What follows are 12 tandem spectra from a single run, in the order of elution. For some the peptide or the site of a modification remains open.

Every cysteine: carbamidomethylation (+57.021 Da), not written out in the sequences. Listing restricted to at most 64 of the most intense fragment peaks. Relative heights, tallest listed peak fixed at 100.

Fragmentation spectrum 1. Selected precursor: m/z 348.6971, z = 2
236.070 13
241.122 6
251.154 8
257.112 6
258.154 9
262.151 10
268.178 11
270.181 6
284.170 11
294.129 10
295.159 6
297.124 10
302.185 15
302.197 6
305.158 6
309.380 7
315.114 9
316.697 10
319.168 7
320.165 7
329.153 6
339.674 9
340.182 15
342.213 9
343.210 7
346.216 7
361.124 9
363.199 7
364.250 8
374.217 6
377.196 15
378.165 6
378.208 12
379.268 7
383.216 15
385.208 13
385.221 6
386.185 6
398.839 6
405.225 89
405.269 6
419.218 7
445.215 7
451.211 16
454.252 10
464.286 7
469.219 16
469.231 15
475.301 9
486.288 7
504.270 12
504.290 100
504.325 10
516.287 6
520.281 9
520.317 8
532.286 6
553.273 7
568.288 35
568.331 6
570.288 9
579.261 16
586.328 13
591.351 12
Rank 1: unknown

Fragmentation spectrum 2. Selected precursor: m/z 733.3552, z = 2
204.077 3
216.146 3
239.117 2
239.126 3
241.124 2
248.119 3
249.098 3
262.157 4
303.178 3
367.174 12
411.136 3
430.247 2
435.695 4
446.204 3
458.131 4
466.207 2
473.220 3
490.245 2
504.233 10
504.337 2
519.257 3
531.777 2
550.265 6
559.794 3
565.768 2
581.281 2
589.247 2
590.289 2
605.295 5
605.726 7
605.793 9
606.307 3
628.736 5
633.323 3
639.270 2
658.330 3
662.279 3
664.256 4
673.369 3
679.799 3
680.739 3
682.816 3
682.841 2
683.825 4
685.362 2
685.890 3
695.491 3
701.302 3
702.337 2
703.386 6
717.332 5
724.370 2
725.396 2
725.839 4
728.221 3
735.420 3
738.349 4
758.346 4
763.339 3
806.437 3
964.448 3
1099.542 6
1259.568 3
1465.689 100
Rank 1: THQHCVLAGDTAR
How sure: 0.90
Modified residues: only the fixed ones | Monoisotopic mass: 1464.6892 Da | Error: +4.5 ppm | Order not fixed by the main ion series: G9-R13
Matched peaks: 519.257 y5; 590.289 y6; 703.386 y7; 1099.542 y10; 550.265 y10 2+; 682.816 y12 2+; 239.117 b2; 367.174 b3; 504.233 b4; 664.256 b5; 763.339 b6; 685.362 y7-H2O; 473.220 y9-NH3 2+; 605.295 y11-H2O 2+; 605.793 y11-NH3 2+

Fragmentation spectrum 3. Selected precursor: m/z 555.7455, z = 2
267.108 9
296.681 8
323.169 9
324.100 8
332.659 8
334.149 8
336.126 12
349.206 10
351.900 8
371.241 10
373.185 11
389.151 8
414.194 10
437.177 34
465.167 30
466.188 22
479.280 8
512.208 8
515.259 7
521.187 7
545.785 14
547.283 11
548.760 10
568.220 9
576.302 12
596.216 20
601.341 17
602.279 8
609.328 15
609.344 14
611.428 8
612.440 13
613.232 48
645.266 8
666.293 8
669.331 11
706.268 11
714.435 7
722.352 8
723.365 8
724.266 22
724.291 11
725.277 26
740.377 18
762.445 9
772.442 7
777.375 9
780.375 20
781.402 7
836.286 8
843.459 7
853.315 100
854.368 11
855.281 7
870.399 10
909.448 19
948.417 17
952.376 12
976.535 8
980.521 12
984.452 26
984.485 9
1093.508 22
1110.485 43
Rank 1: none found

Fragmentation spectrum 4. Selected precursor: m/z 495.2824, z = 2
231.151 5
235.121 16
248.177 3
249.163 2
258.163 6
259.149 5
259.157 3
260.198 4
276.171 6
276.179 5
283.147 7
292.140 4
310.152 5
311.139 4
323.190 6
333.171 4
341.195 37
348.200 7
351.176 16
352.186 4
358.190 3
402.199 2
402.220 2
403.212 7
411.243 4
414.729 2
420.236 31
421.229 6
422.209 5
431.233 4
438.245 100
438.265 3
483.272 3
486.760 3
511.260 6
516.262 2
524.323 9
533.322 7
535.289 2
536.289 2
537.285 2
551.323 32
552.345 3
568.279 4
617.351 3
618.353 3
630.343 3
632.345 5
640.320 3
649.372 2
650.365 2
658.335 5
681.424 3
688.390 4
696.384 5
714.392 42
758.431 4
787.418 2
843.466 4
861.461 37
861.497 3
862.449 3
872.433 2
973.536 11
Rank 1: no confident match

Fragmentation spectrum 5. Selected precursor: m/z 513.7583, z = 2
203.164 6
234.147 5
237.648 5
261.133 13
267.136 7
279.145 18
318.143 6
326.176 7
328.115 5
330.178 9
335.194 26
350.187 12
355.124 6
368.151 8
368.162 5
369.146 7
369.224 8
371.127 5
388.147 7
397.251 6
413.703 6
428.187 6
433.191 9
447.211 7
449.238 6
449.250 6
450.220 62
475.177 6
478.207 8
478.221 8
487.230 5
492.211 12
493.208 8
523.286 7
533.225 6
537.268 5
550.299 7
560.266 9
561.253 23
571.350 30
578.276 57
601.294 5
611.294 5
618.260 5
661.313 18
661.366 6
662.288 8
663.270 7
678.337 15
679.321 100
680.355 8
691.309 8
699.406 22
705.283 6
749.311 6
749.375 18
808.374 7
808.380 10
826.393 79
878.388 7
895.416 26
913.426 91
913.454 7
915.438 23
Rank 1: ISFTQDTSK
How sure: 0.99
Modified residues: none | Monoisotopic mass: 1025.5029 Da | Error: -0.9 ppm | Order not fixed by the main ion series: S8-K9
Matched peaks: 234.147 y2; 335.194 y3; 450.220 y4; 578.276 y5; 679.321 y6; 826.393 y7; 413.703 y7 2+; 913.426 y8; 449.238 b4; 433.191 y4-NH3; 561.253 y5-NH3; 661.313 y6-H2O; 662.288 y6-NH3; 808.380 y7-H2O; 895.416 y8-H2O; 330.178 b3-H2O; 560.266 b5-NH3; 492.211 int(FTQD)

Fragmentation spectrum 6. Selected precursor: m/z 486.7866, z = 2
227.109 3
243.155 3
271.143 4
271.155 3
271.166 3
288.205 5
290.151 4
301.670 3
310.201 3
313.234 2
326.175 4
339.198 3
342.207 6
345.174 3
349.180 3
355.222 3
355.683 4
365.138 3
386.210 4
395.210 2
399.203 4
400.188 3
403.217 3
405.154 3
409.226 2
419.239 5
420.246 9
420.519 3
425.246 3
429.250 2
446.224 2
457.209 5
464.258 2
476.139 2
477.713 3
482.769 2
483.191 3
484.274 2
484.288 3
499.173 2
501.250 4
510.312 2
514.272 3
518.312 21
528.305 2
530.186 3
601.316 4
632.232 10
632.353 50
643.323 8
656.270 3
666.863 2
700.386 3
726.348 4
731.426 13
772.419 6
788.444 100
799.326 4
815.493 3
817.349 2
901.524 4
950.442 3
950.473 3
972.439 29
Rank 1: ALGVNVMLR
How sure: 0.98
Modified residues: none | Monoisotopic mass: 971.5586 Da | Error: +0.0 ppm | Order not fixed by the main ion series: L8-R9
Matched peaks: 288.205 y2; 419.239 y3; 518.312 y4; 632.353 y5; 731.426 y6; 788.444 y7; 901.524 y8; 386.210 y7-NH3 2+

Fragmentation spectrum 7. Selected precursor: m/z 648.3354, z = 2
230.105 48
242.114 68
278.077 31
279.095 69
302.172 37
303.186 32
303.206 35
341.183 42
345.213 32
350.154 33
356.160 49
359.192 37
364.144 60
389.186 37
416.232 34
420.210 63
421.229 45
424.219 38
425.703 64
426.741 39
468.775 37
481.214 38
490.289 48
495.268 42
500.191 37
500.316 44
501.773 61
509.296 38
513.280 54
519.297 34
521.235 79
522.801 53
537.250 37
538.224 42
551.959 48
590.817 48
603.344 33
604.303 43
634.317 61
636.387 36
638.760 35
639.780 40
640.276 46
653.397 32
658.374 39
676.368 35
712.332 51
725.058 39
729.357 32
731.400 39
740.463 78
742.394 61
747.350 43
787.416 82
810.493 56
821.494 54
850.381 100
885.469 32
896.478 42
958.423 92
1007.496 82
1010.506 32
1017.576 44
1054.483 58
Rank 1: no peptide assigned

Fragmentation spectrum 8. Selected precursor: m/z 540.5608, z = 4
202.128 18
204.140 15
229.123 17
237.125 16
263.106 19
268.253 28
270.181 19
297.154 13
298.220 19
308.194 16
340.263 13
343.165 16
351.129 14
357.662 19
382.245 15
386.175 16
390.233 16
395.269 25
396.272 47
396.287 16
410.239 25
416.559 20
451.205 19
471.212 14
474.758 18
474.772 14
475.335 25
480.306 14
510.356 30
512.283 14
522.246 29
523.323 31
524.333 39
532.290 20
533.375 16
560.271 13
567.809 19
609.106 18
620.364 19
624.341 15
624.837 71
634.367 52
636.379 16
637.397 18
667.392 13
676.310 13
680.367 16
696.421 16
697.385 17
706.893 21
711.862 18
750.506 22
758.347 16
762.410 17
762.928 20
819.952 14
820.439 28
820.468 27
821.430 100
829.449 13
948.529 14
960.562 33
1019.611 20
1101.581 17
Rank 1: IGAPALLLYIDAKGETMVKR
How sure: 0.90
Modified residues: none | Monoisotopic mass: 2158.2184 Da | Error: -2.0 ppm | Order not fixed by the main ion series: I1-A5, L8-Y9, D11-A12, G14-E15, T16-R20
Matched peaks: 634.367 y5; 820.439 y7; 948.529 y8; 474.772 y8 2+; 567.809 y10 2+; 624.341 y11 2+; 416.559 y11 3+; 762.410 y13 2+; 410.239 b5; 523.323 b6; 382.245 a5

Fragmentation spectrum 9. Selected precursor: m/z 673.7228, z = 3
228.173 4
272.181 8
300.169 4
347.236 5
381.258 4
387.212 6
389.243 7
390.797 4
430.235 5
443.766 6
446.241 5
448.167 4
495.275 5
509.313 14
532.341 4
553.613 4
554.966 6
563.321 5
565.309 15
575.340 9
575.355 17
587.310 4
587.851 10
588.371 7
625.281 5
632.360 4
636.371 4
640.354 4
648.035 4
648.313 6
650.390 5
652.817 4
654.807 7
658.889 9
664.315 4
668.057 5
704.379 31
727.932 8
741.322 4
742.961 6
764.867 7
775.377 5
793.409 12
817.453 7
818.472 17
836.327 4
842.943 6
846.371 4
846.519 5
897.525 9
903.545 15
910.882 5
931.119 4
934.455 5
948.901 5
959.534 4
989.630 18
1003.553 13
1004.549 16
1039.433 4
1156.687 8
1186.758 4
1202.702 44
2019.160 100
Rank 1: LNTHVKPLIWIESVIEK
How sure: 0.85
Modified residues: none | Monoisotopic mass: 2018.1564 Da | Error: -4.9 ppm | Order not fixed by the main ion series: L1-V5, K6-L8, S13-V14, I15-K17
Matched peaks: 389.243 y3; 575.340 y5; 704.379 y6; 817.453 y7; 1003.553 y8; 727.932 y12 2+; 565.309 b5; 903.545 b8; 1202.702 b10; 387.212 b7-NH3 2+; 443.766 b8-NH3 2+; 668.057 precursor-NH3 3+; 2019.160 precursor; 1004.549 y8 M+1

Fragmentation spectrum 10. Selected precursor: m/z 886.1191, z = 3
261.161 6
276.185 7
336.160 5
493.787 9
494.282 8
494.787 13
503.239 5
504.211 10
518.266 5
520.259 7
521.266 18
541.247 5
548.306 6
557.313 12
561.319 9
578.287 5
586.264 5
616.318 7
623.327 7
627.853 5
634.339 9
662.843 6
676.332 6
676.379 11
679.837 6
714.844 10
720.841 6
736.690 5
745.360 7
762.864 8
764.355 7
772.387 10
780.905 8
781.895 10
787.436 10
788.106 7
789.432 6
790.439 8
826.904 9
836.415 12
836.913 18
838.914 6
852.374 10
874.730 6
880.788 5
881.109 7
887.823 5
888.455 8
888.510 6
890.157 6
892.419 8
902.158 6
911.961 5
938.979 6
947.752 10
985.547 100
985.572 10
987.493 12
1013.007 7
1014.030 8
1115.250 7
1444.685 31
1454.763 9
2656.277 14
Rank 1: IFMQLFPHEVSDVQPVLDLLCR
How sure: 0.90
Modified residues: only the fixed ones | Monoisotopic mass: 2655.3553 Da | Error: -7.5 ppm | Order not fixed by the main ion series: I1-F2, M3-Q4, L5-F6, P7-D12, L19-R22
Matched peaks: 561.319 y4; 676.332 y5; 789.432 y6; 888.510 y7; 985.547 y8; 557.313 y9 2+; 938.979 y16 2+; 261.161 b2; 520.259 b4; 1444.685 b12; 772.387 b13 2+; 836.415 b14 2+; 548.306 y9-H2O 2+; 503.239 b4-NH3; 616.318 b5-NH3; 836.913 b14 2+ M+1

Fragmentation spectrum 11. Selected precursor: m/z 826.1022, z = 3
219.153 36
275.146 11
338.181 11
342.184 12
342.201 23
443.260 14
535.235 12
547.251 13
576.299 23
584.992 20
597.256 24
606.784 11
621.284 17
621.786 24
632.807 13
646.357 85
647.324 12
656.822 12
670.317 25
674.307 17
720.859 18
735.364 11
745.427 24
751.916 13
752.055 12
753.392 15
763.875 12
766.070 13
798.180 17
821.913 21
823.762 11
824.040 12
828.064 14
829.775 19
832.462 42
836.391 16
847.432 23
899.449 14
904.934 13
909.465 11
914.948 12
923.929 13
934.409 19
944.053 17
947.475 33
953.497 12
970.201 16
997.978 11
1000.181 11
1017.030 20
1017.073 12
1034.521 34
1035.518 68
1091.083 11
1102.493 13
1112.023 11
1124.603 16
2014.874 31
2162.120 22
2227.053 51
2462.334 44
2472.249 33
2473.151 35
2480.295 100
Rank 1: unknown

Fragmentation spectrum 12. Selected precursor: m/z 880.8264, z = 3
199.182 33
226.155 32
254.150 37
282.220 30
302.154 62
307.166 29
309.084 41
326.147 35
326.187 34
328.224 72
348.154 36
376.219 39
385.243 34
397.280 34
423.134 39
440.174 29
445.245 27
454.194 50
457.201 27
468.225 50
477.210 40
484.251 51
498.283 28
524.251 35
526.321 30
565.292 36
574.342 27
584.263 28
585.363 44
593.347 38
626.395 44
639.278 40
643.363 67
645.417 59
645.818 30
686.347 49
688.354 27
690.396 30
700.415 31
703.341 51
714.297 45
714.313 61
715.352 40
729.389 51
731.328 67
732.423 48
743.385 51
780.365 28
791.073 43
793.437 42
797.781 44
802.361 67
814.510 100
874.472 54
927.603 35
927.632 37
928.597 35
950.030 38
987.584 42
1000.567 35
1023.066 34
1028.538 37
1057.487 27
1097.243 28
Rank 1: ILTPGQGNNAYIFPGVALAVILSGVR
How sure: 0.60
Matched peaks: 814.510 y8; 927.603 y9; 626.395 y13 2+; 328.224 b3; 199.182 a2

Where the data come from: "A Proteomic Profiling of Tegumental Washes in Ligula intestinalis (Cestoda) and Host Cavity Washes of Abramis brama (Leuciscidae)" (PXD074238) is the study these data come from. Conditions of this sample: extract: PBS wash with protease inhibitors. Proteolysis was carried out with trypsin. Run on timsTOF Pro.